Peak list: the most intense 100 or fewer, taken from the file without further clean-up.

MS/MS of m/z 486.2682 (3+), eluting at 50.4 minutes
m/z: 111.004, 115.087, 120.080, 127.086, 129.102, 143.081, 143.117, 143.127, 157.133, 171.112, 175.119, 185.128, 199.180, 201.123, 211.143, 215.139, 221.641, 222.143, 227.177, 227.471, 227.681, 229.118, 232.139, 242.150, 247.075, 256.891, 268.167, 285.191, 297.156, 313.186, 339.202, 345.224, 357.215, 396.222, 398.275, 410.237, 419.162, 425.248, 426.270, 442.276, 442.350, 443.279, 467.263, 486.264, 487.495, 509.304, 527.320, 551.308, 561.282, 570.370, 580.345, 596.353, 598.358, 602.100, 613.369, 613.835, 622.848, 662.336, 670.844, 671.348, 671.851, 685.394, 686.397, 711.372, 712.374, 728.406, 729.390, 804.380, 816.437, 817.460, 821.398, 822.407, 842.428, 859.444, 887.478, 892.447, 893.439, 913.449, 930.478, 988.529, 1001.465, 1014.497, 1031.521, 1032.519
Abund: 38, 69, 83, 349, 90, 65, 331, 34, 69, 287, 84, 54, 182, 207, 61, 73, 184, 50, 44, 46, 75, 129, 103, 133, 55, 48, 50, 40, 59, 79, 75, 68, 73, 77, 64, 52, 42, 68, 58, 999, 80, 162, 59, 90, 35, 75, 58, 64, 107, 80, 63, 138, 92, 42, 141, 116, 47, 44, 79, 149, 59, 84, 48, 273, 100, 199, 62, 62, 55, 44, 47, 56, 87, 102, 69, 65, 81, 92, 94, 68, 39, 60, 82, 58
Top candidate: VAAALTAMDK[+43.0058]PLGR
Reliability: 90%
PTMs: carbamylation on K10 | Calculated monoisotopic mass: 1455.7868 Da | Mass error: -2.8 ppm | Intensity explained: 57% | Bond coverage: 12 of 13 | From protein: Thymidine phosphorylase (TYMP, P19971) | Location: 266-279 | Taxon: Homo sapiens | Precursor neutral mass: 1455.783 Da | Order not shown by the fragments: V1-A2
Assigned peaks: 115.087 is internal AA-CO | 143.081 is internal AA | 143.117 is a2 | 157.133 is internal AL-CO | 171.112 is b2 | 175.119 is y1 | 185.128 is internal AL | 211.143 is internal PL | 215.139 is internal LT | 221.641 is y4^2+ | 222.143 is y4^2+ iso1 | 232.139 is y2 | 242.150 is b3 | 247.075 is internal MD | 268.167 is internal PLG | 285.191 is a4 | 313.186 is b4 | 345.224 is y3 | 357.215 is internal AALT | 398.275 is a5 | 419.162 is internal TAMD | 425.248 is y4-NH3 | 426.270 is b5 | 442.276 is y4 | 443.279 is y4 iso1 | 509.304 is b6-H2O | 527.320 is b6 | 580.345 is b7-H2O | 596.353 is y5-NH3 | 598.358 is b7 | 613.369 is y5 | 670.844 is y13-NH3^2+ | 728.406 is y6 | 729.390 is b8 | 842.428 is y7-NH3 | 859.444 is y7 | 913.449 is y8-NH3 | 930.478 is y8 | 1014.497 is y9-NH3 | 1031.521 is y9 | 1032.519 is y9 iso1

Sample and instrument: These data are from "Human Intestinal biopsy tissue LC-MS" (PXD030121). The material is from Homo sapiens. Experimental condition: material: colon biopsy tissue; clinical group: severe ulcerative colitis; treatment: none (no infliximab history). Proteolysis: trypsin. Instrument: Orbitrap Exploris 480 (fragmentation by HCD).